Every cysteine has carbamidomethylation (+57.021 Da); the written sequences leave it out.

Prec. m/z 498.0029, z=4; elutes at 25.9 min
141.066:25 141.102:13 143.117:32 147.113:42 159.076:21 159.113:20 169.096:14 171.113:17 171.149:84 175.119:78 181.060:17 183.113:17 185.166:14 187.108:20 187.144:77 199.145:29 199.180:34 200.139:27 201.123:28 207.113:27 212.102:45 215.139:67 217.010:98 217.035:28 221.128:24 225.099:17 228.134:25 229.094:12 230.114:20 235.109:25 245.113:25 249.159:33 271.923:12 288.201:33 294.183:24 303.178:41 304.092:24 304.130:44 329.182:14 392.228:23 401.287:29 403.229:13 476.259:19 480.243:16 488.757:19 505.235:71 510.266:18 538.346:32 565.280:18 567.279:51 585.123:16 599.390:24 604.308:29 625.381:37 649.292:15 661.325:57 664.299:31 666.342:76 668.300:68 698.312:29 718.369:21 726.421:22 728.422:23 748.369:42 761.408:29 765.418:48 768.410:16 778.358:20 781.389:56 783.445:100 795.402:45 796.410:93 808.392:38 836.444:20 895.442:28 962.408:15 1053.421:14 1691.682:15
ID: AGSRYENSNNLGTSHLLR (prob. 99%)
Chemical formula: C82H133N29O29
Calculated monoisotopic mass: 1987.9824 Da
Share of listed intensity explained: 16%
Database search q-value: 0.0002
Order taken from the database: A1-E6, S8-L11
Identified fragments: 175.119 [y1], 288.201 [y2], 392.228 [y7(2+)], 401.287 [y3], 538.346 [y4], 625.381 [y5], 664.299 [b6], 726.421 [y6], 778.358 [b7], 783.445 [y7], 962.408 [b9-NH3]
Probable second peptide in the scan: GTAVVSGEFK/2 at m/z 497.76, with 147.113 [y1], 159.076 [b2], 230.114 [b3], 294.183 [y2], 329.182 [b4], 480.243 [y4], 567.279 [y5], 666.342 [y6], 765.418 [y7]

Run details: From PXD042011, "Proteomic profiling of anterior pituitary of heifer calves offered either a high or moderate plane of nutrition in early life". The sample was obtained from Bos taurus. Conditions of this sample: material: anterior pituitary; treatment: high plane of nutrition; time: 21 weeks of age. The protein sample was treated with trypsin for digestion. The instrument in this experiment was Q Exactive HF; ions were fragmented by HCD.